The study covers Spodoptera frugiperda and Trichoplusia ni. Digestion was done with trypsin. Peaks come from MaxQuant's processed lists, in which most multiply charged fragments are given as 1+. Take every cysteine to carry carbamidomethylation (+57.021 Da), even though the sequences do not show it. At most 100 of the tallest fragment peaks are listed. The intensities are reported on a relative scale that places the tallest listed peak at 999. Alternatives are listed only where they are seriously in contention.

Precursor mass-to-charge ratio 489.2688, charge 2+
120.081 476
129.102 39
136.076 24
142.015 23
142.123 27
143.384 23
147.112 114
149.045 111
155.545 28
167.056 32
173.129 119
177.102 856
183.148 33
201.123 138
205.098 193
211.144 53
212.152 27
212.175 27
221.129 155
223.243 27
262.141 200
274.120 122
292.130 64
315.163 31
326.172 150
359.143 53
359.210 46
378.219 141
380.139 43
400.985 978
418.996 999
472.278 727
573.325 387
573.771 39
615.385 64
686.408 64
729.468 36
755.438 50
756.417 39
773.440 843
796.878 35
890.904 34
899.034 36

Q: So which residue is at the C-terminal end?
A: K, that is, lysine.

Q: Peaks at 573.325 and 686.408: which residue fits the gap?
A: It works out to 113.083, which fits leucine or isoleucine (L/I) (residue mass 113.084).

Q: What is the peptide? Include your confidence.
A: GFSLTPIDK
Confidence in the match: very high

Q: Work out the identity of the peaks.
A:
* 177.102 = a2
* 773.440 = y7
* 472.278 = y4
* 120.081 = F immonium
* 573.325 = y5
* 262.141 = y2
* 205.098 = b2
* 326.172 = internal PID
* 378.219 = y7-H2O²⁺
* 201.123 = internal SL
* 274.120 = b3-H2O
* 173.129 = internal SL-CO
* 147.112 = y1
* 686.408 = y6
* 292.130 = b3
* 211.144 = internal PI
* 755.438 = y7-H2O
* 129.102 = y1-H2O
* 756.417 = y7-NH3
* 183.148 = internal PI-CO

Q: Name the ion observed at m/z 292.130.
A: m/z: 292.130 | Ion: b3 | Description: the first 3 residues (GFS), charge 1+

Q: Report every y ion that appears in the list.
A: y1, y2, y4, y5, y6 and y7.